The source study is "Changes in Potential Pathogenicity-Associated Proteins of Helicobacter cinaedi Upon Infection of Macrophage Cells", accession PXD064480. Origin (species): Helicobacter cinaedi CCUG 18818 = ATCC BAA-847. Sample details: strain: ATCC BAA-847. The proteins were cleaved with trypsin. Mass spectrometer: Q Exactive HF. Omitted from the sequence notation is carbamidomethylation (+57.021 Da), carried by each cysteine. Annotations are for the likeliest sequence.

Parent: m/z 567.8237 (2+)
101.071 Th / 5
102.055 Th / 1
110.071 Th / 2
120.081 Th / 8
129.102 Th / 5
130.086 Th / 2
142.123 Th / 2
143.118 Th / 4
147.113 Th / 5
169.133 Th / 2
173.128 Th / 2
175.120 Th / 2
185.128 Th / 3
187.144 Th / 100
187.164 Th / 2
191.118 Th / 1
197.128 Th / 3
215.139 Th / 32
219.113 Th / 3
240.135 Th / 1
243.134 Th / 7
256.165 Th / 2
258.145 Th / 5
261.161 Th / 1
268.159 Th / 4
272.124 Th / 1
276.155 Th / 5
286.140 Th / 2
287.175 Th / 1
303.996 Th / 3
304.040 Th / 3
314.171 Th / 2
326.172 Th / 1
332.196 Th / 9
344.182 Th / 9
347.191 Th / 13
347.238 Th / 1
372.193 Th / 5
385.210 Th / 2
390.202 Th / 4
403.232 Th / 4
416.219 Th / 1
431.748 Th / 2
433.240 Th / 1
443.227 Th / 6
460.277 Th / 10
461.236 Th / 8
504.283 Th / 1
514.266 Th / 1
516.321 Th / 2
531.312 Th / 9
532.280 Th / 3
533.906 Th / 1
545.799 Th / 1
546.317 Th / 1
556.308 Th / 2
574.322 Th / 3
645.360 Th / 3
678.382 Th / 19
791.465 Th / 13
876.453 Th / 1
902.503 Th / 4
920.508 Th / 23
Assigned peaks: a2+ 187.14, b2+ 215.14, y8+ 920.51, y6+ 678.38, y3+ 347.19, y7+ 791.47, y4+ 460.28, y5+ 531.31, b3+ 344.18, IFA internal 332.20, EIFA internal 461.24, imm F 120.08, LE internal 243.13, EIF-H2O internal 372.19, y1-H2O+ 129.10, y2-H2O+ 258.15, y2+ 276.16, y1+ 147.11, y8-H2O+ 902.50, EIF internal 390.20, FALA internal 403.23, b2-H2O+ 197.13, FA internal 219.11, AL internal 185.13, ALAE internal 385.21, LAE internal 314.17, ALA internal 256.17, y1-NH3+ 130.09, IF internal 261.16, imm E 102.06, b3-H2O+ 326.17, FA-CO internal 191.12
Peptide matches:
  TLEIFALAEK, firm
Modifications: none; Error: -0.3 ppm; Cleavages seen: 8 of 9; Source protein: Dihydroorotase (pyrC_2, A0AAI8QGB6); Residues: 121-130; Protein's organism: Helicobacter cinaedi; Precursor neutral mass: 1133.633 Da